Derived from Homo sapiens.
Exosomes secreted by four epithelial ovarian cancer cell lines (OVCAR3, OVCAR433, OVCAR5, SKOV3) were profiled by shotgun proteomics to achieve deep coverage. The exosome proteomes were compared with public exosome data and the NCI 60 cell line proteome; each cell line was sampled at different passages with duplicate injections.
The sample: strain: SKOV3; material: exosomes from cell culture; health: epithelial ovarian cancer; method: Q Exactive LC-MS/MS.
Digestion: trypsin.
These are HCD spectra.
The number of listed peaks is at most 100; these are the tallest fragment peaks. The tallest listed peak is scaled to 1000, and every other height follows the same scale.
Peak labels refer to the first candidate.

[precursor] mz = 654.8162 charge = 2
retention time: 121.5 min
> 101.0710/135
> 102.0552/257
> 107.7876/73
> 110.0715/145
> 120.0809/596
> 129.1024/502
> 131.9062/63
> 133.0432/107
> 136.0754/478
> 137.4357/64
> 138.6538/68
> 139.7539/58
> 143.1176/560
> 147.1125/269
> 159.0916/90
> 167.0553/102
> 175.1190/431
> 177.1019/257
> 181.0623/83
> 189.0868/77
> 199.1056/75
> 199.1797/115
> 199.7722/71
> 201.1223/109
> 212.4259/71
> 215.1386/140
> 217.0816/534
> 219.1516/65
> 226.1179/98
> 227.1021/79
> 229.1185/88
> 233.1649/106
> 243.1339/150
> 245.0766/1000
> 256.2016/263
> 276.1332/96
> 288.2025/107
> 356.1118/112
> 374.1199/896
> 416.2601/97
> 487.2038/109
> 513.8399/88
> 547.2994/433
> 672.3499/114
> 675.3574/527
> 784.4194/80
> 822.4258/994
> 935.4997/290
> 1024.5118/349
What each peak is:
  175.1190 y1 +R
  288.2025 y2 +I
  416.2601 y3 +Q
  547.2994 y4 +M
  675.3574 y5 +Q
  822.4258 y6 +F
  935.4997 y7 +L
  245.0766 b2 +DE
  374.1199 b3 +E
  487.2038 b4 +L
  356.1118 b3-18
  217.0816 a2
  215.1386 int EL-28
  243.1339 int EL
  276.1332 int FQ
  101.0710 imm(Q)
  102.0552 imm(E)
  120.0809 imm(F)
Rank 1: DEELFQMQIR
Chance of being right: 99%
Other candidates: none in contention
Mods: none | Molecular formula: C56H89N15O19S | Precursor mass error: -0.1 ppm | Species: Homo sapiens